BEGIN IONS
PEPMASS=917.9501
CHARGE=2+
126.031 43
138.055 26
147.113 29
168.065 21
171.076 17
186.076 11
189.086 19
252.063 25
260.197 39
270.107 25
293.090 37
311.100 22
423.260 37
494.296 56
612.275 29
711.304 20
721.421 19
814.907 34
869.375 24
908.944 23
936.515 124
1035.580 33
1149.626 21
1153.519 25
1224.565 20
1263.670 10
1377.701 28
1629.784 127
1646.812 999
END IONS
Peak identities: 147.113 is y1; 260.197 is y2; 423.260 is y3; 494.296 is y4; 721.421 is y6; 936.515 is y8; 1035.580 is y9; 1149.626 is y10; 1263.670 is y11; 1377.701 is y12; 1646.812 is y15; 189.086 is b2; 1629.784 is y15-17; 814.907 is y15-18^2; 171.076 is b2-18; 908.944 is p-18^2; 270.107 is internal PGD
Leading candidate: STPGDNNNVSQQVAYLK
Assignment confidence: secure, 99%
Chemical formula: C77H123N23O29
Monoisotopic mass: 1833.8857 Da
Precursor error: -0.0 ppm
Matched intensity: 84%
Bonds covered: 11 of 16
Precursor neutral mass: 1833.886 Da
Peptide ends: one end was not made by the enzyme

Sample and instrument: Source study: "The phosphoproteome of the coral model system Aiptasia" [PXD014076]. Organism of origin: Exaiptasia diaphana. Conditions of this sample: material: whole anemones; extract: TiO2 phosphopeptide enrichment after high pH fractionation. Proteins were subjected to digestion with trypsin. Processing: isotope clusters collapsed and converted to charge 1; other peaks left as measured.